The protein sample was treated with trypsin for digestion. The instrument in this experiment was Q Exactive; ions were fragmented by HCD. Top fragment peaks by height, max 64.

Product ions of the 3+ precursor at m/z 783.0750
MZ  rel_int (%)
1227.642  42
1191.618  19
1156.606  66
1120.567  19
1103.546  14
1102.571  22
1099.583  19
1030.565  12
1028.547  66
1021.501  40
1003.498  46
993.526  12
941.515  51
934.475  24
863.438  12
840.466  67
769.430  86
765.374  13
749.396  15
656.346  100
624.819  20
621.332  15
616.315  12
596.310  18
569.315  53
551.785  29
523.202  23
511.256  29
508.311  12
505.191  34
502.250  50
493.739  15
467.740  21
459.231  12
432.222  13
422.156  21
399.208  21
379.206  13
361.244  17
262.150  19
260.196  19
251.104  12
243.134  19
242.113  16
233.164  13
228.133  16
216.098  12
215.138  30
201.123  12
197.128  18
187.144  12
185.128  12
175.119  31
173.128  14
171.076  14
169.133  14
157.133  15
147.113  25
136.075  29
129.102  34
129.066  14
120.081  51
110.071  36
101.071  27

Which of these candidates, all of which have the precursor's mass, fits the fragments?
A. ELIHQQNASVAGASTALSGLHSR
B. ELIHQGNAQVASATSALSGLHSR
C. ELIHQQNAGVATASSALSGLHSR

Answer: A
Match counts for b and y ions: 25 for A, 14 for B and 14 for C.

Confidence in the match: almost certain, 98%
Marked peaks:
101.071  imm Q
110.071  imm H
129.066  int AG
157.133  int AL-CO
173.128  int LS-CO
175.119  y1+
185.128  int AL
201.123  int LS
215.138  a2+
216.098  int GAS
228.133  int VAG
243.134  b2+
262.150  y2+
379.206  int IHQ
399.208  y3+
432.222  b7++
459.231  b8-NH3++
467.740  b8++
502.250  b9-H2O++
511.256  b9++
551.785  b10-H2O++
569.315  y5+
596.310  b11++
621.332  b5+
624.819  b12++
656.346  y6+
749.396  b6+
769.430  y7+
840.466  y8+
863.438  b7+
934.475  b8+
941.515  y9+
1003.498  b9-H2O+
1021.501  b9+
1028.547  y10+
1099.583  y11+
1102.571  b10-H2O+
1103.546  b10-NH3+
1120.567  b10+
1156.606  y12+
1191.618  b11+
1227.642  y13+